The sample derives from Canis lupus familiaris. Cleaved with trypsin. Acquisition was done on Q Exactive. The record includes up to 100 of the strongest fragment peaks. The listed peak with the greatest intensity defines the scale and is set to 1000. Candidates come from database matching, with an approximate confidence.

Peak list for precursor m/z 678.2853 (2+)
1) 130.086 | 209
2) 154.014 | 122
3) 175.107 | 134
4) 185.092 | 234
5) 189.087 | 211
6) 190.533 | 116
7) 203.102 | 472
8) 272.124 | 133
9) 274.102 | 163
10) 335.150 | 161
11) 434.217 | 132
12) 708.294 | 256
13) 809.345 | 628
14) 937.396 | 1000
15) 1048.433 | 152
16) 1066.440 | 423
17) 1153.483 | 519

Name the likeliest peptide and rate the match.
TTSEGATNC[Carbamidomethyl]VC[Carbamidomethyl]R
Assignment confidence: 99%

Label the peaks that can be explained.
335.150 y2, 434.217 y3, 708.294 y5, 809.345 y6, 937.396 y8, 1066.440 y9, 1153.483 y10, 203.102 b2, 1048.433 y9-H2O, 185.092 b2-H2O, 272.124 b3-H2O, 175.107 a2, 189.087 int TS, 274.102 int SEG

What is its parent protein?
Ephrin type-B receptor 2 (A0A8C0LXA4), residues 295 to 306 (other genes whose proteins hold it: 2).

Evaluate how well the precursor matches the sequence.
From the calculated m/z, 678.2876, an error of -3.3 ppm follows.

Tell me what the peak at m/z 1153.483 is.
m/z 1153.483 is identified as y10, representing the last 10 residues (SEGATNCVCR), charge 1+.